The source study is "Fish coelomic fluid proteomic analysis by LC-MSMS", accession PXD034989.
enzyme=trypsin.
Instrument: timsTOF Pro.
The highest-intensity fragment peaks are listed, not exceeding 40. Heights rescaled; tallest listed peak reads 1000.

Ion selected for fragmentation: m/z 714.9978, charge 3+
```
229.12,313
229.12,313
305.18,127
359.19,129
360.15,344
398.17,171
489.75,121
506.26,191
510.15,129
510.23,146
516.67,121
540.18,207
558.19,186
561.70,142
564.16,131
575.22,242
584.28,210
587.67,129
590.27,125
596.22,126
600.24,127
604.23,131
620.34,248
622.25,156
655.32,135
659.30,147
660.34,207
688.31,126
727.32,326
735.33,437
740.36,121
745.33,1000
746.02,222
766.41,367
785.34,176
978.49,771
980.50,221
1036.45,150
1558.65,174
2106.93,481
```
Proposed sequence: QQASC[+57.0215]LGFSGEPDFIFDPK
P(correct): 90%
Mods: carbamidomethylation on C5
Calculated mass: 2141.9728 Da
Precursor error: -0.6 ppm
Backbone bonds with an ion: 8 of 18
Source protein: Apolipoprotein M (LOC116050960, A0A8D0ASB1)
Order taken from the database: Q1-C5, F8-G10, P12-D13, F14-I15, D17-K19
Interpreted peaks: 359.19 (y3), 360.15 (int(PDF)), 398.17 (b4-17), 489.75 (y8^2), 506.26 (y4), 558.19 (b5-17), 575.22 (b5), 688.31 (b6), 727.32 (b7-18), 735.33 (int(PDFIFD)), 745.33 (b7), 766.41 (y6), 978.49 (y8), 1036.45 (b10)